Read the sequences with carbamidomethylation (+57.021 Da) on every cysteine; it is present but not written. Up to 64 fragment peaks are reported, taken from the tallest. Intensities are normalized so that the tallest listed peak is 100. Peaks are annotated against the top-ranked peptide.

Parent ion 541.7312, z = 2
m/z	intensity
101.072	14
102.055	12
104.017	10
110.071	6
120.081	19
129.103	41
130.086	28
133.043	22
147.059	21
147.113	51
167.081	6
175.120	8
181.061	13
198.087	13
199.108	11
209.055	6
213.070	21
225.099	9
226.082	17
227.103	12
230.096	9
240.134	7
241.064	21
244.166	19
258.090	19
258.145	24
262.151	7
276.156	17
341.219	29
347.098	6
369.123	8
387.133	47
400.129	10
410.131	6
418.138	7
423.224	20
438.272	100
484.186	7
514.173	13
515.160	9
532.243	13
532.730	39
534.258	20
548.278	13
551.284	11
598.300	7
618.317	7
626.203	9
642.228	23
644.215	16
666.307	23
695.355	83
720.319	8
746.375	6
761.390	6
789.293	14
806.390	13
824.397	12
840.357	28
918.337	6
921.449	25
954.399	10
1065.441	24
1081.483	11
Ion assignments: -
First choice: no peptide assigned
Precursor neutral mass: 1081.448 Da

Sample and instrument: The biological source of the sample is Trypanosoma brucei. Digestion of the proteins employed trypsin. Spectra were acquired on Q Exactive. These are deconvoluted peaks, so an ion of higher charge, the precursor included, can appear at its 1+ m/z.